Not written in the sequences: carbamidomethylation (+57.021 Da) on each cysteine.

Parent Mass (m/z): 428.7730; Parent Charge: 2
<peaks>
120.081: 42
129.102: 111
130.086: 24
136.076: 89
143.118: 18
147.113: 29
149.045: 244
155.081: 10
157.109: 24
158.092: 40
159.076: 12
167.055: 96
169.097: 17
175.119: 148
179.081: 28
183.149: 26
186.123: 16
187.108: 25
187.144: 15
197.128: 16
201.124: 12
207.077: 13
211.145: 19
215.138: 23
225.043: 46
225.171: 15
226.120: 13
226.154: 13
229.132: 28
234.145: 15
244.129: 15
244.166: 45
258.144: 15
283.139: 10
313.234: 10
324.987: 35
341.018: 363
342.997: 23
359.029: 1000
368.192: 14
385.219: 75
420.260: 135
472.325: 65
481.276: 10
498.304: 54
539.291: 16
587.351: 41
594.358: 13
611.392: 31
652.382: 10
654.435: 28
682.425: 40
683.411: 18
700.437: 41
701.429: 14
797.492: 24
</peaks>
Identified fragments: y1 175.119, y4 472.325, y5 587.351, y6 700.437, b3 385.219, b4 498.304, b5 611.392, b6 682.425, y1-H2O 157.109, y1-NH3 158.092, y2-NH3 229.132, y6-NH3 683.411, b3-NH3 368.192, b4-NH3 481.276, b5-NH3 594.358, precursor-NH3^2 420.260
Best match: RIDIIAR
Confidence: near certain
Mods: none | Molecular formula: C37H69N13O10 | Theoretical neutral mass: 855.5290 Da | Precursor error: +2.8 ppm | Matched intensity: 23% | Source protein: 60S ribosomal protein L32 (RPL32, A0ABP0B1L0) | Position in protein: 106-112

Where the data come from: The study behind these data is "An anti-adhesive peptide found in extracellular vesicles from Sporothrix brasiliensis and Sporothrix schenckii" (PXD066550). Species: Sporothrix sp. The proteins had been digested by trypsin. Setup: Orbitrap Exploris 480, HCD.